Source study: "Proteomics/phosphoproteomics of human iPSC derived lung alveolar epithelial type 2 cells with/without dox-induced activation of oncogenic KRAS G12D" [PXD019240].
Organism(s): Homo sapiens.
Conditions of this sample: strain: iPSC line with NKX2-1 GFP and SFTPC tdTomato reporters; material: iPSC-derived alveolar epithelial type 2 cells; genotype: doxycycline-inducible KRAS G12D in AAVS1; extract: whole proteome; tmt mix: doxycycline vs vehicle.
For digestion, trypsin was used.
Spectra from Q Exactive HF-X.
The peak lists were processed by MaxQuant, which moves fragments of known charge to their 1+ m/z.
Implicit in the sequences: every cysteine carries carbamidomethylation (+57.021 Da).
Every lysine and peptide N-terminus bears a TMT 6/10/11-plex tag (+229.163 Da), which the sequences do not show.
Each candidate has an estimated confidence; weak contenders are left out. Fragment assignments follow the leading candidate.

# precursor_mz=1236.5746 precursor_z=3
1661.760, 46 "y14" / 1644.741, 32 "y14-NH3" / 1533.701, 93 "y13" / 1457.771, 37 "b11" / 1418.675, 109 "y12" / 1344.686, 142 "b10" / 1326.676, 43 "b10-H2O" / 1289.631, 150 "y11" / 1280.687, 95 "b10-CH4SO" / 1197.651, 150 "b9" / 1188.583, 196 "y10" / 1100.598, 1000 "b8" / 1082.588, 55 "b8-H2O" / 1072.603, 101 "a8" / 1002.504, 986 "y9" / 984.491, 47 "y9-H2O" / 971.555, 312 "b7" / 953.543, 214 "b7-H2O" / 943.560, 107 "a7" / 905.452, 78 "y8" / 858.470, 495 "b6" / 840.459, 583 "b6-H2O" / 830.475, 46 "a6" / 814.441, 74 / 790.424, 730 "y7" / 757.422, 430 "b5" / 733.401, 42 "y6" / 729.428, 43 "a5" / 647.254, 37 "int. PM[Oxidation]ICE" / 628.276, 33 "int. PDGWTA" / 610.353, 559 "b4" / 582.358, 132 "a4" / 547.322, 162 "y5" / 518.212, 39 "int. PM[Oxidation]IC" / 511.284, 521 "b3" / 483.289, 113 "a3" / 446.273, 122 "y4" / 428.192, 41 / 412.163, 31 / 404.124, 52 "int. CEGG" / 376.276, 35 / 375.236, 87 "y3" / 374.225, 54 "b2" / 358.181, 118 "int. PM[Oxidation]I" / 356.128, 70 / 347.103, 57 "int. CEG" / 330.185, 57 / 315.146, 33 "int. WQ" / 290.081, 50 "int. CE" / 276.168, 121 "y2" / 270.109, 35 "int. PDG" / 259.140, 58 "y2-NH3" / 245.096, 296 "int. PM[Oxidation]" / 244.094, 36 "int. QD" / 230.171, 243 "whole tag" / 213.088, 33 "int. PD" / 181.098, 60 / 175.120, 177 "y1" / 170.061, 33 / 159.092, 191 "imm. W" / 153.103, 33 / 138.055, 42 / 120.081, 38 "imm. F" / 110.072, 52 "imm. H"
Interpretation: SGHVFTIEPM[Oxidation]ICEGGWQDETWPDGWTAVTR
P(correct): 99%
Other possibilities: none close
Elemental formula: C162[13C]4H240N41[15N]O51S2 | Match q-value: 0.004 | Source protein: Methionine aminopeptidase 1 (METAP1, P53582)